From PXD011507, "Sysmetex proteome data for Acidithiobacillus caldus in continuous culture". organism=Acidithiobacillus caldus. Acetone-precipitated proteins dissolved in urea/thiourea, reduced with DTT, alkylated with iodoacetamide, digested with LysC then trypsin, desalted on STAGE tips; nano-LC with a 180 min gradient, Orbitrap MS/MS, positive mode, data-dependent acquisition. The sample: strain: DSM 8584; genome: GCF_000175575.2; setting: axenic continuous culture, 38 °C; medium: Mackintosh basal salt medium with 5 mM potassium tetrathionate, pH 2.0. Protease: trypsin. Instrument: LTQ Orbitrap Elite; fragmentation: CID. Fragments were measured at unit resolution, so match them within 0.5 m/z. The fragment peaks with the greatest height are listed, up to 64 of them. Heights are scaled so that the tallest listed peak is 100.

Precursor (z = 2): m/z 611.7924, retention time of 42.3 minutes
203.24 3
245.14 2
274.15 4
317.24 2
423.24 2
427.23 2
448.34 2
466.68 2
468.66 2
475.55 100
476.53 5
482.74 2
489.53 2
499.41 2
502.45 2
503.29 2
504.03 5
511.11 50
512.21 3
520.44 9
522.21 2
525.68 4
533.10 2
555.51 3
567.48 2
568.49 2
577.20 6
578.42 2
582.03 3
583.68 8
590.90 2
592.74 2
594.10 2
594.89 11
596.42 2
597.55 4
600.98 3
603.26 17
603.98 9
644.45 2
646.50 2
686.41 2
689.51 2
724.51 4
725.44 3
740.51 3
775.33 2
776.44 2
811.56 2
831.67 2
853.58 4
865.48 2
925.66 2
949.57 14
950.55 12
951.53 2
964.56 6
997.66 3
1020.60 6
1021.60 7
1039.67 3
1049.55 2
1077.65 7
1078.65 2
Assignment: AMAPQFEMAAR [99%]
Formula: C52H83N15O15S2
Theoretical neutral mass: 1221.5634 Da
Precursor mass error: +5.6 ppm
Intensity explained: 46%
Cleavages seen: 4 of 10
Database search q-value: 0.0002
Organism: Acidithiobacillus caldus
Order taken from the database: A1-M2, P4-Q5, F6-E7, M8-R11
Annotation:
203.24  b2
274.15  b3
475.55  y8++
511.11  y9++
724.51  y6
775.33  b7
949.57  y8